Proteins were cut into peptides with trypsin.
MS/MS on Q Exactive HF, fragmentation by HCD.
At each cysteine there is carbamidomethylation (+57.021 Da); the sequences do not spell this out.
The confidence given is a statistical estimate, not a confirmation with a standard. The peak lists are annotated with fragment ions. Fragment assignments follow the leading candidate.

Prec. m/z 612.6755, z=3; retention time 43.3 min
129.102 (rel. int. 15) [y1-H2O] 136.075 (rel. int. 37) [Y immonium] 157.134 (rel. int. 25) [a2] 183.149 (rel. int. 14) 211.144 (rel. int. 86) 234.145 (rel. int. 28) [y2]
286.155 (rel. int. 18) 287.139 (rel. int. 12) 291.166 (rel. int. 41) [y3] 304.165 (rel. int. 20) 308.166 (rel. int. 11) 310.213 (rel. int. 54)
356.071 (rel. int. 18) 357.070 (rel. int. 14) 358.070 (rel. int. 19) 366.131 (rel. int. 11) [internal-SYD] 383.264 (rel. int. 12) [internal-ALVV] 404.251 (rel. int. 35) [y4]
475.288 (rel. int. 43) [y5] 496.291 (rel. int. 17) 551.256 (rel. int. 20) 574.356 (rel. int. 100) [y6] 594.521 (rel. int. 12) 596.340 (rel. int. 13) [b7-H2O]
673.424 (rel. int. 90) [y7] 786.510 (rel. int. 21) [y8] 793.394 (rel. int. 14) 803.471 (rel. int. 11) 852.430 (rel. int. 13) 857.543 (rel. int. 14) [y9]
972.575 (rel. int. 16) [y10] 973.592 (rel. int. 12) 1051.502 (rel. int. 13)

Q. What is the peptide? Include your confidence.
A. LAGGTTLSYDALVVALGSK
Probability correct: 0.99
Competing matches: none found

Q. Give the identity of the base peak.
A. Peak at m/z 574.356, assigned y6: the last 6 residues (VALGSK), charge 1+.

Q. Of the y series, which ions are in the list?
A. y2, y3, y4, y5, y6, y7, y8, y9 and y10.